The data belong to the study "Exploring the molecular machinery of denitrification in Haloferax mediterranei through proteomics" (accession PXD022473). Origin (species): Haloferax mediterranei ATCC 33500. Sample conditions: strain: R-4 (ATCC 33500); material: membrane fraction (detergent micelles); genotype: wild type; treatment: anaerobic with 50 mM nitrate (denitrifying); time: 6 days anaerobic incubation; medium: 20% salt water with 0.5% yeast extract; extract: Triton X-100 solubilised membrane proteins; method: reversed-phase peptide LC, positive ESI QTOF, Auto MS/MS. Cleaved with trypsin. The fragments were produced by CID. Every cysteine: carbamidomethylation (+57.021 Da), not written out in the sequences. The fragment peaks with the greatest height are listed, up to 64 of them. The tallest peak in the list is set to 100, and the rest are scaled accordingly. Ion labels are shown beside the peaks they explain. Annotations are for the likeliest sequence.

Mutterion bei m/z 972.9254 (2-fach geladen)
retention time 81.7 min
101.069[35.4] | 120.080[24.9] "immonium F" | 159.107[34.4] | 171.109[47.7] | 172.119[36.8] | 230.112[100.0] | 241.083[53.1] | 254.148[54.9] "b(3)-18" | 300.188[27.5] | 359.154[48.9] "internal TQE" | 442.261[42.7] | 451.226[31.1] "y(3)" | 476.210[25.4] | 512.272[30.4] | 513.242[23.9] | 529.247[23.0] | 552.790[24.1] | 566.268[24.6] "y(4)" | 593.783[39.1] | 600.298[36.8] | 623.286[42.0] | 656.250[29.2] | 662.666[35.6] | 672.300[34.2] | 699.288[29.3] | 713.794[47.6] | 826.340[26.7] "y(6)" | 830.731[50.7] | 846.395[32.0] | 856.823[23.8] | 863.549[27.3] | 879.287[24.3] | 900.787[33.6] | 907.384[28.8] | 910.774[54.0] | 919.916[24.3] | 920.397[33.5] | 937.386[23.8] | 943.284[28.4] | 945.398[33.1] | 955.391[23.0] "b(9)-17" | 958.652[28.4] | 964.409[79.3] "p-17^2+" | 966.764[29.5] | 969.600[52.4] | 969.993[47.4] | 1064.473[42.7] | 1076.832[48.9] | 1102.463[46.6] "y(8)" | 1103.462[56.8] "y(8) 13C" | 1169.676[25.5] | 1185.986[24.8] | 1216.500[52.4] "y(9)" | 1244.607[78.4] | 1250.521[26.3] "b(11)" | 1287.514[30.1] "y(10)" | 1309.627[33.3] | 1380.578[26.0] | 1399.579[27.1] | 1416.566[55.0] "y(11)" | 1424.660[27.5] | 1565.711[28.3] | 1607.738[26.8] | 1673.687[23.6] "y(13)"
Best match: GITQEEANEFMEDFER
Confidence in the match: almost certain
Mods: none | Formula: C82H121N21O32S | Calculated monoisotopic mass: 1943.8207 Da | Explained intensity: 26% | Backbone bonds with an ion: 9 of 15 | Precursor neutral mass: 1943.836 Da | Termini: one end was not made by the enzyme